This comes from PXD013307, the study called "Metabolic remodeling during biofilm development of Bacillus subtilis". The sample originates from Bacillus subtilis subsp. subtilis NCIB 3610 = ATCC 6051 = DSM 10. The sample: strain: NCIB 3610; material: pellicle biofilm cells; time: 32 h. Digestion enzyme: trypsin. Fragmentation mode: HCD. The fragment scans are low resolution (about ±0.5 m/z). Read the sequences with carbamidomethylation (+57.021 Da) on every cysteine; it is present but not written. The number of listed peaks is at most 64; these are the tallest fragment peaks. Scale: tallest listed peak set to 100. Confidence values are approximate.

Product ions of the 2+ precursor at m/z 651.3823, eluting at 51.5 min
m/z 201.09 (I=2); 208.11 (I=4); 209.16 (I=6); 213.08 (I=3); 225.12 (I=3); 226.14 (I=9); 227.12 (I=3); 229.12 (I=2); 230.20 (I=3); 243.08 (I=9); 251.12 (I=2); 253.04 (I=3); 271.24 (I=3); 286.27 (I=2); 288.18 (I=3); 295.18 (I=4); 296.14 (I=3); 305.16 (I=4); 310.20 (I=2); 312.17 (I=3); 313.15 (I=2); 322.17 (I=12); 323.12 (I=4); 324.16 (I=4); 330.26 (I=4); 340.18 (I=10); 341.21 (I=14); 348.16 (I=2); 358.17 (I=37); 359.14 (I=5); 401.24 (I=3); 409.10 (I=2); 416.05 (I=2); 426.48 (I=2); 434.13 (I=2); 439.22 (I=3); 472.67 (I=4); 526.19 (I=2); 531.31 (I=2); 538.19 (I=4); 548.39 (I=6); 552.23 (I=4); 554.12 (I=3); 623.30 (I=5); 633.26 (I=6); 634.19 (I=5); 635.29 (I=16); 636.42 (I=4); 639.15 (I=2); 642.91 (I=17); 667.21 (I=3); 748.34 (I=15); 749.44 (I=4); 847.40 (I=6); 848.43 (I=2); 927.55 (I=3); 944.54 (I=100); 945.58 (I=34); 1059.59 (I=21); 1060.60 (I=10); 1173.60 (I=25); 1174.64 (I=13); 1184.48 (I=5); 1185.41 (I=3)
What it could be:
1. KNDPVLSFLLR (confident, 99%)
Mods: none | Monoisotopic mass: 1300.7503 Da | Precursor error: -0.2 ppm | Cleavages seen: 9 of 10 | Species: Bacillus subtilis | Measured neutral mass: 1300.750 Da
Peak assignments:
225.12	b2-H2O
226.14	b2-NH3
243.08	b2
288.18	y2
330.26	a3
340.18	b3-H2O
341.21	b3-NH3
358.17	b3
359.14	b3 M+1
401.24	y3
531.31	y4-NH3
548.39	y4
635.29	y5
636.42	y5 M+1
748.34	y6
749.44	y6 M+1
847.40	y7
848.43	y7 M+1
927.55	y8-NH3
944.54	y8
945.58	y8 M+1
1059.59	y9
1060.60	y9 M+1
1173.60	y10
1174.64	y10 M+1